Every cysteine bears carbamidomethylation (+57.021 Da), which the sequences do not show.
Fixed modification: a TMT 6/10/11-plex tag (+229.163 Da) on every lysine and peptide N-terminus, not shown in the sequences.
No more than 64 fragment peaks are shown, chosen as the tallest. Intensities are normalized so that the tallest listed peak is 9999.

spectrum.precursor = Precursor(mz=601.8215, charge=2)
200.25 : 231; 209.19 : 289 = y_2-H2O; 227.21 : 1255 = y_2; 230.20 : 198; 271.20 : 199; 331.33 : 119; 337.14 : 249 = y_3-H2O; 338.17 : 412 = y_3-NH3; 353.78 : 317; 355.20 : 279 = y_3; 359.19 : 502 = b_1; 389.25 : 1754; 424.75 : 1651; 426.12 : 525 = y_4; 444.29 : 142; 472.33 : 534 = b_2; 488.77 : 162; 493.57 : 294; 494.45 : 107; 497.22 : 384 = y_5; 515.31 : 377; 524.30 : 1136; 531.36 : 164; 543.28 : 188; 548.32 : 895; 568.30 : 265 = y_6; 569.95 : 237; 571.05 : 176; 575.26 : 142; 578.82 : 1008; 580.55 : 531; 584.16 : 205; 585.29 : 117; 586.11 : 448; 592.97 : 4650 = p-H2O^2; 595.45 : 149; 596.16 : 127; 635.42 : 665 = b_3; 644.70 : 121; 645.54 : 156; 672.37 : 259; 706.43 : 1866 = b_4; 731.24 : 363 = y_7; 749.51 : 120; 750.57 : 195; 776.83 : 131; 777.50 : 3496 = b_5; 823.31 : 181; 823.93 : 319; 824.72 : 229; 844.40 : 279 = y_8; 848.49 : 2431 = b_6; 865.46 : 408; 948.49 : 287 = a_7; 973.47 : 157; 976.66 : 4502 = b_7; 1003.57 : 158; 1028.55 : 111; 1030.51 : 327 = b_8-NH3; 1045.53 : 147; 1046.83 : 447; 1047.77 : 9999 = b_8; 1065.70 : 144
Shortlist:
  EIYAAAQAH (confidence 0.99)
Mods: only the fixed ones; Formula: C51[13C]4H84N13[15N]O16; Monoisotopic mass: 1201.6294 Da; Explained intensity: 70%; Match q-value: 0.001; Taxon: Paratrimastix pyriformis; Cleavage: one end was not made by the enzyme; Residues the ladder does not order: none

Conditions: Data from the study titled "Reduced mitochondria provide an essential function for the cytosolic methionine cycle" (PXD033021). Origin (species): Paratrimastix pyriformis. Recorded for this sample: material: cells; tmt channels: differential centrifugation subcellular fractions (LOPIT). Proteolysis: trypsin. The instrument was Orbitrap Fusion, and the fragmentation method was CID. Fragment tolerance: 0.5 m/z.